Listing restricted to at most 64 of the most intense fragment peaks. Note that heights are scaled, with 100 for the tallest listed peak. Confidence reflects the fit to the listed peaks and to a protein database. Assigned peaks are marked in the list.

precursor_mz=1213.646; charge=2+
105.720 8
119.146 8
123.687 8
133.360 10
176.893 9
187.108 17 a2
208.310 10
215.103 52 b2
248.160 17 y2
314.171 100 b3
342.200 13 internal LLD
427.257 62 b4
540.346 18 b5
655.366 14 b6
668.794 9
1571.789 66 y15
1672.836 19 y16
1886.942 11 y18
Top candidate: DVVLLDVTPLSLGIETMGGVFTK with a sodium ion in place of a proton (+21.982 Da); the site is not settled
Reliability: weak, 40%
Alternatives: something unlisted, weak, 60%
Observed mass: 2425.277 Da

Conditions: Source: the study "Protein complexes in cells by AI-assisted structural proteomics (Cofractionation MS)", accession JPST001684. Sample organism: Bacillus subtilis subsp. subtilis str. 168. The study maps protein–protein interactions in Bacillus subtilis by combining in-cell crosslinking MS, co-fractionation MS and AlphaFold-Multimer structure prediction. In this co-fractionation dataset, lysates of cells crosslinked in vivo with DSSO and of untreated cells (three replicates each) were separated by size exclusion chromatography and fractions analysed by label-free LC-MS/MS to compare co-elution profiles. Experimental condition: strain: 168. Proteolysis was carried out with trypsin. What were the spectra measured on? Q Exactive.